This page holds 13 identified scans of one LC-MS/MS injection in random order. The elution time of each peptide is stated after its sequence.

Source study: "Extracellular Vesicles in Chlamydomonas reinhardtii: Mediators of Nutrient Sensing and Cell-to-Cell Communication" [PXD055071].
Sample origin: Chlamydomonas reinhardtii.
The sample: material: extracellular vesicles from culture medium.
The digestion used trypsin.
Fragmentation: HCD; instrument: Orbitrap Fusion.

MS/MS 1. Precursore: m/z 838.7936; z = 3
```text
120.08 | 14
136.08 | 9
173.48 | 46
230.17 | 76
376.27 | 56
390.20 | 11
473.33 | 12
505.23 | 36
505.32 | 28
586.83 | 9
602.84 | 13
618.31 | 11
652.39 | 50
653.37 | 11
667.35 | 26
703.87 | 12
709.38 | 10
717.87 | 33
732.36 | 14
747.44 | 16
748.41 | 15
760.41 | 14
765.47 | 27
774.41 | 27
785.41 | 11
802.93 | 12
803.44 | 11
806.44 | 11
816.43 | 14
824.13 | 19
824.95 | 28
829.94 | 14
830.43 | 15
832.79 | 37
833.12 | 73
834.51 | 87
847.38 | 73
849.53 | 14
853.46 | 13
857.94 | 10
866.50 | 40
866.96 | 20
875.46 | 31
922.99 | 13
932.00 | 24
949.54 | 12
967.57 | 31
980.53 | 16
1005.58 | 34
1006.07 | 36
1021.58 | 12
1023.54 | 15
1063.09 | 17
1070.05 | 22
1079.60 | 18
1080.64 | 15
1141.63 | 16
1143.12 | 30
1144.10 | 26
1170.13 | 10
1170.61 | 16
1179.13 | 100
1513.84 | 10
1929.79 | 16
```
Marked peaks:
mz,ion
120.08,immonium F
230.17,cleaved tag
376.27,y1
390.20,b1
505.23,b2
505.32,y2
618.31,b3
652.39,y3
667.35,b7 2+
717.87,b8 2+
732.36,b4
765.47,y4
774.41,b9 2+
816.43,b10-NH3 2+
824.95,b10 2+
832.79,p-H2O 3+
833.12,p-NH3 3+
834.51,y10 2+
847.38,b5
866.96,b11-NH3 2+
875.46,b11 2+
922.99,b12-H2O 2+
932.00,b12 2+
949.54,y6-H2O
967.57,y6
1005.58,y13 2+
1063.09,y14 2+
1070.05,b14 2+
1080.64,y7
Rank 1: (+229.16)-C(+57.02)DINDK(+229.16)ETLTTIFEK(+229.16)
Confidence: 0.99
Competing matches: nothing close
Eluted at 30.8 min

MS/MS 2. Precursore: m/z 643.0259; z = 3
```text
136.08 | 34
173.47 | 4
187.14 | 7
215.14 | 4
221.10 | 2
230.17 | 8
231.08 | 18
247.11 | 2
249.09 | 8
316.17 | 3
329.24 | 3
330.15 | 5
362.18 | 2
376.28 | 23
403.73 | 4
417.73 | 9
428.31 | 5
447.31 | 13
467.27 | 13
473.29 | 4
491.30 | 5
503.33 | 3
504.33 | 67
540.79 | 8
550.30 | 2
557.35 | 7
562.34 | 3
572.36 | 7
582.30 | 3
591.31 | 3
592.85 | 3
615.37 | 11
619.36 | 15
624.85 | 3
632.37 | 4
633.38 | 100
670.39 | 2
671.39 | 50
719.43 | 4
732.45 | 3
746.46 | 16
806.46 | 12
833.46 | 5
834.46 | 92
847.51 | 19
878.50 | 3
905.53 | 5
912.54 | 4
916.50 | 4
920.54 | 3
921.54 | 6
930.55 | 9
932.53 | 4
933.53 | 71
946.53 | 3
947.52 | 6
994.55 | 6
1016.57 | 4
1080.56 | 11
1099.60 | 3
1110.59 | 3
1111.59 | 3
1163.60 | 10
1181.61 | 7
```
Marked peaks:
mz,ion
136.08,immonium Y
187.14,int TI-CO
215.14,int TI
221.10,int M(+15.99)T-CO
230.17,cleaved tag
231.08,int M(+15.99)T-H2O
247.11,int VM(+15.99)
249.09,int M(+15.99)T
329.24,b1
362.18,int M(+15.99)TI
376.28,y1
428.31,b2
447.31,y2
504.33,y3
557.35,b3
615.37,y4-H2O
633.38,y4
671.39,b4
746.46,y5
806.46,a5
834.46,b5
847.51,y6
905.53,a6
916.50,b6-NH3
930.55,y7-CH4SO
933.53,b6
994.55,y7
1016.57,b7-CH4SO
1080.56,b7
1163.60,b8-H2O
1181.61,b8
Rank 1: (+229.16)-VVENYVM(+15.99)TIEGAK(+229.16)
Confidence: 0.99
Competing matches: nothing close
Eluted at 29.4 min

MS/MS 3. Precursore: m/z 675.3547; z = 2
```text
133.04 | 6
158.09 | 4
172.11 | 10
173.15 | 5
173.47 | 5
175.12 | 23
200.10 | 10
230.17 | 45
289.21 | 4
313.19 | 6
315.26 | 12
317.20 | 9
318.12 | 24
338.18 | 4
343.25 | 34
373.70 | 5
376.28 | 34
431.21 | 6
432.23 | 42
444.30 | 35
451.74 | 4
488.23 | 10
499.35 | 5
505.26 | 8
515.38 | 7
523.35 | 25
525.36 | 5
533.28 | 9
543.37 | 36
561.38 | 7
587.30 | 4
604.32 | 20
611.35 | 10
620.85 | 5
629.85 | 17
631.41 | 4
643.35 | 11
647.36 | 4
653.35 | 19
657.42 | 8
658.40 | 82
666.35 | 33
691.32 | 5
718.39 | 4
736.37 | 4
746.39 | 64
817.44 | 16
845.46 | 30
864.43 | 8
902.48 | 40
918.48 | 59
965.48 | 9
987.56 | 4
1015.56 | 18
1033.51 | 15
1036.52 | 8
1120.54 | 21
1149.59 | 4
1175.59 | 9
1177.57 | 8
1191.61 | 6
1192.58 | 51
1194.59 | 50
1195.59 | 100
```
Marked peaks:
mz,ion
133.04,immonium C(cam)
158.09,y1-NH3
175.12,y1
230.17,cleaved tag
289.21,a1
313.19,int AAAV
317.20,b1
318.12,y2-NH3
338.18,y6 2+
373.70,y7 2+
431.21,y3-NH3
432.23,b2
488.23,y4-NH3
505.26,y4
533.28,b3
587.30,y5-NH3
604.32,b4
666.35,p-H2O 2+
718.39,a6
746.39,b6
817.44,y8
845.46,b7
902.48,b8
918.48,y9
1015.56,b9
1033.51,y10
1175.59,b10
Rank 1: (+229.16)-SDTAAAVGLC(+57.02)R
Confidence: 0.99
Competing matches: nothing close
Eluted at 12.9 min

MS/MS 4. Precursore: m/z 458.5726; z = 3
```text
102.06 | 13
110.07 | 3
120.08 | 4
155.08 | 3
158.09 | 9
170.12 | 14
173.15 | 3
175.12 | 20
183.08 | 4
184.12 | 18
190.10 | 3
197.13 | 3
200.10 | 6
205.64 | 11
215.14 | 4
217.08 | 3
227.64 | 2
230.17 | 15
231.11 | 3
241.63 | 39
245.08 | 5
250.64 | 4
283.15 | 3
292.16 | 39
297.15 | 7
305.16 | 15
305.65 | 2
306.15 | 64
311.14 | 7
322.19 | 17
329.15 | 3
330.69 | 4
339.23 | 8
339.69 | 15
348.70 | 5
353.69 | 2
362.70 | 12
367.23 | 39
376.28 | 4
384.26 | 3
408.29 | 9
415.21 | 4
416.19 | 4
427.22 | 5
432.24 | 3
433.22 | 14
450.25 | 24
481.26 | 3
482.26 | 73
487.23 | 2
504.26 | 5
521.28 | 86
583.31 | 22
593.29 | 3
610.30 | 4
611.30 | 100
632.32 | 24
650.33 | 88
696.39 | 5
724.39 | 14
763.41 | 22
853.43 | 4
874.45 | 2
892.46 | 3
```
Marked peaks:
mz,ion
102.06,immonium E
110.07,immonium H
120.08,immonium F
158.09,y1-NH3
175.12,y1
184.12,b1 2+
200.10,int AQ
217.08,int DE-CO
230.17,cleaved tag
241.63,b2 2+
245.08,int DE
297.15,b3-H2O 2+
305.16,y2-NH3
306.15,b3 2+
311.14,int EAQ-H2O
322.19,y2
329.15,int EAQ
339.23,a1
353.69,b4-H2O 2+
362.70,b4 2+
367.23,b1
427.22,b5 2+
432.24,y3-H2O
433.22,y3-NH3
450.25,y3
482.26,b2
504.26,y4-NH3
521.28,y4
583.31,a3
593.29,b3-H2O
611.30,b3
632.32,y5-H2O
650.33,y5
696.39,a4
724.39,b4
763.41,y6
853.43,b5
874.45,y7-H2O
892.46,y7
Rank 1: (+229.16)-HDELEAQFR
Confidence: 0.99
Competing matches: nothing close
Eluted at 12.4 min

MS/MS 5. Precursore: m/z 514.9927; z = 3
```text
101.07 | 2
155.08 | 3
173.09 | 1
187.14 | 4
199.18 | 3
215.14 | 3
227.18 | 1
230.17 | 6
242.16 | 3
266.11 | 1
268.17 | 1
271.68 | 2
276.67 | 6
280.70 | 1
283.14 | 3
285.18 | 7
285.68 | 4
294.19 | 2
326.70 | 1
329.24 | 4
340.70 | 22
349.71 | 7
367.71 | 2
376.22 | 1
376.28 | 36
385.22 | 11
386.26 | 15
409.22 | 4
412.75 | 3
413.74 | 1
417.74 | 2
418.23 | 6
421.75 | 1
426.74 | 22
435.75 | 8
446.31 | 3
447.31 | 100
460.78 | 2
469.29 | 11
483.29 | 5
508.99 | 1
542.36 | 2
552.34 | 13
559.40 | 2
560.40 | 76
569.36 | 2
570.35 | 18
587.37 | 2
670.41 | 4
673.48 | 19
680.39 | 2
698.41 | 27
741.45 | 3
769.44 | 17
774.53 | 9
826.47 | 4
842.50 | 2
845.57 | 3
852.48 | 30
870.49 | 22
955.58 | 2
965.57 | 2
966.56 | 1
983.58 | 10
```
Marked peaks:
mz,ion
101.07,immonium Q
155.08,int GP
173.09,int AT
187.14,int TL-CO
199.18,int LL-CO
215.14,int TL
227.18,int LL
230.17,cleaved tag
280.70,y3 2+
329.24,b1
376.28,y1
386.26,b2
447.31,y2
508.99,p-H2O 3+
552.34,b4-H2O
560.40,y3
570.35,b4
670.41,a5
673.48,y4
680.39,b5-H2O
698.41,b5
741.45,a6
769.44,b6
774.53,y5
842.50,a7
845.57,y6
852.48,b7-H2O
870.49,b7
955.58,a8
965.57,b8-H2O
966.56,b8-NH3
983.58,b8
Rank 1: (+229.16)-VGPSQATLLAK(+229.16)
Confidence: 0.99
Competing matches: nothing close
Eluted at 23.1 min

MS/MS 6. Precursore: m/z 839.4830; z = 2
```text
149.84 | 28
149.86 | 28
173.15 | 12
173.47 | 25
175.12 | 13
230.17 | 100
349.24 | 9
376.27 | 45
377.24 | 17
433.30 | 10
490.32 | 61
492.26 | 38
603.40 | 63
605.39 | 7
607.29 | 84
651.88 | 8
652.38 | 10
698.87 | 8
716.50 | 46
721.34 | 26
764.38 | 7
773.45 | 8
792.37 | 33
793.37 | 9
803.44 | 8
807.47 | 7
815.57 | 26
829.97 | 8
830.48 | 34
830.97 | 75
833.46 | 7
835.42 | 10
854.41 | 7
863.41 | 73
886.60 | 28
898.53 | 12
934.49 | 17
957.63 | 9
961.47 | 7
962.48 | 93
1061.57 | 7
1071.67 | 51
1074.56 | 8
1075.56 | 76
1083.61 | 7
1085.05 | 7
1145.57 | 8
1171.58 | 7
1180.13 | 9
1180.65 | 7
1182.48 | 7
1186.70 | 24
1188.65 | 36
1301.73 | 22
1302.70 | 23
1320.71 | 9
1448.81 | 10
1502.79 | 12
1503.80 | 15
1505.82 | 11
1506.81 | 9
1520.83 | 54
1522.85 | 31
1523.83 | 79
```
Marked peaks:
mz,ion
230.17,cleaved tag
349.24,a1
376.27,y1
377.24,b1
490.32,y2
492.26,b2
603.40,y3
607.29,b3
716.50,y4
721.34,b4
764.38,a5
792.37,b5
830.48,p-H2O 2+
830.97,p-NH3 2+
835.42,a6
863.41,b6
886.60,y6
957.63,y7
962.48,b7
1071.67,y8
1075.56,b8
1186.70,y9
1188.65,b9
1301.73,y10
1302.70,b10
Rank 1: (+229.16)-FDDNAAVIINK(+229.16)
Confidence: 0.99
Competing matches: nothing close
Eluted at 25.9 min

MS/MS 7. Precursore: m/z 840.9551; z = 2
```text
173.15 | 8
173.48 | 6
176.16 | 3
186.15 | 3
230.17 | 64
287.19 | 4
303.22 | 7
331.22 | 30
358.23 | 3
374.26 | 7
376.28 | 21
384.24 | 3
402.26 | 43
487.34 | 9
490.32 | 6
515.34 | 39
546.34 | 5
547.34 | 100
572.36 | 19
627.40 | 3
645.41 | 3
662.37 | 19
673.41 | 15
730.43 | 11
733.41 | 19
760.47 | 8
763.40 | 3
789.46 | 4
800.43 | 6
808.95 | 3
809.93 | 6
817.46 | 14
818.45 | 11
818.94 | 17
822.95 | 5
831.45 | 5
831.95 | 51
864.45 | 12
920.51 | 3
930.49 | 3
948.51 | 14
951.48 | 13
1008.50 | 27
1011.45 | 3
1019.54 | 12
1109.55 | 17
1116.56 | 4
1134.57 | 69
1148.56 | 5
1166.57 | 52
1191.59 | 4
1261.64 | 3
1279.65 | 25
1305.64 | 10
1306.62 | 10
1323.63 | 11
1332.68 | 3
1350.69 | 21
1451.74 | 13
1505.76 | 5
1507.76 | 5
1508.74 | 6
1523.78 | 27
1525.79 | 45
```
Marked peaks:
mz,ion
230.17,cleaved tag
303.22,a1
331.22,b1
374.26,a2
376.28,y1
384.24,b2-H2O
402.26,b2
487.34,a3
490.32,y2
515.34,b3
547.34,y3
572.36,b4
645.41,a5
662.37,y4
673.41,b5
730.43,b6
733.41,y5
789.46,a7
817.46,b7
831.95,p-H2O 2+
864.45,y6
920.51,a8
930.49,b8-H2O
948.51,b8
951.48,y7
1008.50,y8
1019.54,b9
1109.55,y9
1116.56,b10-H2O
1134.57,b10
1148.56,y10-H2O
1166.57,y10
1191.59,b11
1261.64,y11-H2O
1279.65,y11
1305.64,b12
1332.68,y12-H2O
1350.69,y12
Rank 1: (+229.16)-TALGTGSMADGNK(+229.16)
Confidence: 0.99
Competing matches: nothing close
Eluted at 14.6 min

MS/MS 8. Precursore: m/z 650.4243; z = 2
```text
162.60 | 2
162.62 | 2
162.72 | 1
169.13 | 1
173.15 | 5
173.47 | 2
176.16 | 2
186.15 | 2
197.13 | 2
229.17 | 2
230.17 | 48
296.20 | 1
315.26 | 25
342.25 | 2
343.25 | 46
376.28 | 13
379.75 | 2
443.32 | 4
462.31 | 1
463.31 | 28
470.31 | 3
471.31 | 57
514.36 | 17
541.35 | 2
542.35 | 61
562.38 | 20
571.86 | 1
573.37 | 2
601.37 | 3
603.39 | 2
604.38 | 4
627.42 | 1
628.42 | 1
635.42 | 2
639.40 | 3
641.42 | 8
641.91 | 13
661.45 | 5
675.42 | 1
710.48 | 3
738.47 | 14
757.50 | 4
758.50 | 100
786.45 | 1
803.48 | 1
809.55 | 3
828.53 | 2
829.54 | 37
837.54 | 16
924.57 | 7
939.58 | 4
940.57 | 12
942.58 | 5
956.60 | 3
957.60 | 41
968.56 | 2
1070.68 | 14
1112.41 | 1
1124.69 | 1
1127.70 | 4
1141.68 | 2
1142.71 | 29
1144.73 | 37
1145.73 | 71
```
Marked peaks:
mz,ion
169.13,int PV-CO
197.13,int PV
230.17,cleaved tag
296.20,int PVV
315.26,a1
343.25,b1
376.28,y1
379.75,y5 2+
443.32,a2
463.31,y2
471.31,b2
514.36,a3
542.35,b3
562.38,y3
639.40,b4
641.42,p-H2O 2+
641.91,p-NH3 2+
661.45,y4
710.48,a5
738.47,b5
758.50,y5
809.55,a6
829.54,y6
837.54,b6
924.57,b7
939.58,y7-H2O
940.57,y7-NH3
957.60,y7
Rank 1: (+229.16)-IQAPVVSK(+229.16)
Confidence: 0.99
Competing matches: nothing close
Eluted at 19.7 min

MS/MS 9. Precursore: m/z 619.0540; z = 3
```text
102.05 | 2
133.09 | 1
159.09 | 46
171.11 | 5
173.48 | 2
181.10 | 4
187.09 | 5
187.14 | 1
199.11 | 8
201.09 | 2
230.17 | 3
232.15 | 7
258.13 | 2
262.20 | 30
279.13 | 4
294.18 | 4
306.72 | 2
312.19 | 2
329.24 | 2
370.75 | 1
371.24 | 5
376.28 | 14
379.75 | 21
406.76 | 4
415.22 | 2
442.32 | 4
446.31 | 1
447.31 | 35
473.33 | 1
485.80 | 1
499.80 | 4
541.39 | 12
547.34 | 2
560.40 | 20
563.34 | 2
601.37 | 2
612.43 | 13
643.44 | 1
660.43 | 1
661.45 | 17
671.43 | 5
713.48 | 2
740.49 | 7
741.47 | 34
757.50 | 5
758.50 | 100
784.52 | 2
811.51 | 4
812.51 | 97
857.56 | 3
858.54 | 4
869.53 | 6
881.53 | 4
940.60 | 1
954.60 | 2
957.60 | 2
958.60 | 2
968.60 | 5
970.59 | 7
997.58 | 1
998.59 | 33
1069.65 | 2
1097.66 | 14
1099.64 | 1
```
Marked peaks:
mz,ion
102.05,immonium E
159.09,immonium W
171.11,int VA
181.10,int PT-H2O
199.11,int PT
201.09,int AE
230.17,cleaved tag
258.13,int AW
294.18,int PTI-H2O
312.19,int PTI
329.24,b1
370.75,y5-H2O 2+
371.24,y5-NH3 2+
376.28,y1
379.75,y5 2+
442.32,b2
447.31,y2
541.39,b3
560.40,y3
612.43,b4
643.44,y4-H2O
661.45,y4
713.48,a5
740.49,y5-H2O
741.47,b5
758.50,y5
784.52,a6
812.51,b6
857.56,y6
970.59,a7
998.59,b7
1097.66,b8
Rank 1: (+229.16)-VLVAEAWVPTIAK(+229.16)
Confidence: 0.99
Competing matches: nothing close
Eluted at 35.3 min

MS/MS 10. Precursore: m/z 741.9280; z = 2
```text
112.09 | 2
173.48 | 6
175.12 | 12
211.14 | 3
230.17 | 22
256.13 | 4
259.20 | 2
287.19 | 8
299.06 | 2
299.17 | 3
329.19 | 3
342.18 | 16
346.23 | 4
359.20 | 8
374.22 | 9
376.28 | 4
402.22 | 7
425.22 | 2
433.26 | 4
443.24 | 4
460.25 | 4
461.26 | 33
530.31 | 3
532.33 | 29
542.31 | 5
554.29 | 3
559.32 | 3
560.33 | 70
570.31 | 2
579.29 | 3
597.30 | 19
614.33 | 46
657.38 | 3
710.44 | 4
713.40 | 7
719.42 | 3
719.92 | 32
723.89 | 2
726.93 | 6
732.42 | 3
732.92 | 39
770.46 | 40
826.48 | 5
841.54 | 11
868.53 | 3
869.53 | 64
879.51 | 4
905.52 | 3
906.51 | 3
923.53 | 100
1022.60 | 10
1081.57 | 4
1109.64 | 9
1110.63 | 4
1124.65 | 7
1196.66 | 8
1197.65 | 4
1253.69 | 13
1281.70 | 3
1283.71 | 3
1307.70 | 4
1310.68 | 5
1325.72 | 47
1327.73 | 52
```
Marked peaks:
mz,ion
112.09,immonium R-NH3
175.12,y1
211.14,int PL
230.17,cleaved tag
256.13,int PGT
259.20,a1
287.19,b1
342.18,y3-NH3
346.23,a2
359.20,y3
374.22,b2
433.26,a3
443.24,b3-H2O
460.25,y4
461.26,b3
532.33,a4
542.31,b4-H2O
560.33,b4
597.30,y6-NH3
614.33,y6
657.38,b5
713.40,y7
732.92,p-H2O 2+
770.46,b6
826.48,y8
841.54,a7
869.53,b7
905.52,y9-H2O
906.51,y9-NH3
923.53,y9
1022.60,y10
1109.64,y11
1124.65,b10
1196.66,y12
Rank 1: (+229.16)-GSSVPLVPGTPSR
Confidence: 0.99
Competing matches: nothing close
Eluted at 17.4 min

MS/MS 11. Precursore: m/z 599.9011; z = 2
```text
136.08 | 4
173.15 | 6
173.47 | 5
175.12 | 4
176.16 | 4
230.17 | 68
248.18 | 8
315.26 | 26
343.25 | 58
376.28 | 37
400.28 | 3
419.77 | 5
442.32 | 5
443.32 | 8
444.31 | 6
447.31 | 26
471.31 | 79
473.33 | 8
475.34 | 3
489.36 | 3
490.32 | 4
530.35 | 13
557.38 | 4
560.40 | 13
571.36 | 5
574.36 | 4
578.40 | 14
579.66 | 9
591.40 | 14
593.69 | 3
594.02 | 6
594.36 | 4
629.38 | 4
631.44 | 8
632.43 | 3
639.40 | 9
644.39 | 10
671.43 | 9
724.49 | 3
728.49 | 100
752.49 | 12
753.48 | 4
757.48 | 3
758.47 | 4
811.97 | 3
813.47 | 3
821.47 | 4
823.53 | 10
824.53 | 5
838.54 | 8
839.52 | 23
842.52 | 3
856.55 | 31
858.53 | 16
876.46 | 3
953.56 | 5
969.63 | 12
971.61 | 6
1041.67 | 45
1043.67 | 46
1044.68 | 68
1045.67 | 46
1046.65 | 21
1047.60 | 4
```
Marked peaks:
mz,ion
230.17,cleaved tag
315.26,a1
343.25,b1
376.28,y1
443.32,a2
447.31,y2
471.31,b2
560.40,y3
591.40,p-NH3 2+
631.44,y4
639.40,b4
724.49,a5
728.49,y5
752.49,b5
823.53,b6
839.52,y6-NH3
856.55,y6
Rank 1: (+229.16)-IQPALAK(+229.16)
Confidence: 0.99
Competing matches: nothing close
Eluted at 18.6 min

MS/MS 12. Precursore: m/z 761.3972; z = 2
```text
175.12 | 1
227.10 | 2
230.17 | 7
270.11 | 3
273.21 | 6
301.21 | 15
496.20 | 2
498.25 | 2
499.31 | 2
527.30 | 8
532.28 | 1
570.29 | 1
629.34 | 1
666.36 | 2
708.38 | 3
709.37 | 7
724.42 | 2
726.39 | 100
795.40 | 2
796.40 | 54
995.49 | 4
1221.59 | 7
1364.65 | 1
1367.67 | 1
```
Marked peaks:
mz,ion
175.12,y1
227.10,int PE
230.17,cleaved tag
270.11,int PGD
273.21,a1
301.21,b1
496.20,int PEPGD
498.25,y10 2+
499.31,a3
527.30,b3
532.28,y5
629.34,y6
708.38,y7-H2O
709.37,y7-NH3
726.39,y7
796.40,b6
995.49,y10
1221.59,y12
Rank 1: (+229.16)-APEPGDPPGQATR
Confidence: 0.99
Competing matches: nothing close
Eluted at 8.7 min

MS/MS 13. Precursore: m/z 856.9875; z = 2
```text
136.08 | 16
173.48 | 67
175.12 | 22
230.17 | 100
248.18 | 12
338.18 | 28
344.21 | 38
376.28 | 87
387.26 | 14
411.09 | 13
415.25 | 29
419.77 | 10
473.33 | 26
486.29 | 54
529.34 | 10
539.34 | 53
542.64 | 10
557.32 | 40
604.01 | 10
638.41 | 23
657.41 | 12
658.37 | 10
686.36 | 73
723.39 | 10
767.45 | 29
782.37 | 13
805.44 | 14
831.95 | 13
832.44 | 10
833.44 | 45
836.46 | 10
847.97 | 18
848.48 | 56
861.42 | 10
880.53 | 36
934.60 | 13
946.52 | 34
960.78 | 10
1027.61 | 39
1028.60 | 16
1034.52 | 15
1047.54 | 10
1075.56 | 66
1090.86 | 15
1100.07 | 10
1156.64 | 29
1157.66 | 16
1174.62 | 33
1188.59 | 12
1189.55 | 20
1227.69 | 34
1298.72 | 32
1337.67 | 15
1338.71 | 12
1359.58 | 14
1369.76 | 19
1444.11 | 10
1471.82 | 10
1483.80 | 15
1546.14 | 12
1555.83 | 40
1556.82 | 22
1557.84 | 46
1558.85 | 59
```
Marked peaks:
mz,ion
136.08,immonium Y
230.17,cleaved tag
344.21,b1
376.28,y1
387.26,a2
415.25,b2
486.29,b3
539.34,y2
557.32,b4
638.41,y3
658.37,a5
686.36,b5
767.45,y4
805.44,a6
833.44,b6
847.97,p-H2O 2+
848.48,p-NH3 2+
880.53,y5
946.52,b7
1027.61,y6
1075.56,b8
1156.64,y7
1174.62,b9
1227.69,y8
1298.72,y9
1369.76,y10
Rank 1: (+229.16)-NAAAEFLEVYK(+229.16)
Confidence: 0.99
Competing matches: nothing close
Eluted at 31.3 min